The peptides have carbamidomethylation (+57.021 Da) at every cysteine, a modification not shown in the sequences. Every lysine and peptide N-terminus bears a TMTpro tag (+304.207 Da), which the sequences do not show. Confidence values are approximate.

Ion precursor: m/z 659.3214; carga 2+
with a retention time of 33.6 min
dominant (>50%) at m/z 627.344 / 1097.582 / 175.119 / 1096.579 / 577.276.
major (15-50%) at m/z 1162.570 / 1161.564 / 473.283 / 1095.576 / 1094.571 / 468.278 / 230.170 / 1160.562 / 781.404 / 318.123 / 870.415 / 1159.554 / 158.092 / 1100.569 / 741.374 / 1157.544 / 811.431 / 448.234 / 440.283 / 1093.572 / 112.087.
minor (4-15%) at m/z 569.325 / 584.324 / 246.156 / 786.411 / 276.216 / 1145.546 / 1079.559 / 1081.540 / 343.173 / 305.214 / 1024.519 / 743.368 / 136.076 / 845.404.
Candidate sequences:
* YTGDEICR: 90%
Theoretical neutral mass: 1316.6355 Da
Mass error: -5.5 ppm
Intensity explained: 31%
Neutral mass: 1316.628 Da
Fragment matches:
112.087 imm. R-NH3
136.076 imm. Y
158.092 y1-NH3
175.119 y1
305.214 cleaved tag
318.123 y2-NH3
440.283 a1
448.234 y3
468.278 b1
569.325 b2
577.276 y4
741.374 b4
870.415 b5

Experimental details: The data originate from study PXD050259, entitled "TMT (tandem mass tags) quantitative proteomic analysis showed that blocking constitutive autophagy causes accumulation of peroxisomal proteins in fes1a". The sample was obtained from Arabidopsis thaliana. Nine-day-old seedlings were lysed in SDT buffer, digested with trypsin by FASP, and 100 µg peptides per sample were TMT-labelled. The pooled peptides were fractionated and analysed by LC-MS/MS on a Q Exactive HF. Sample details: material: seedlings; medium: MS solid medium. Protease used: trypsin. Recorded with HCD fragmentation (instrument: Q Exactive HF).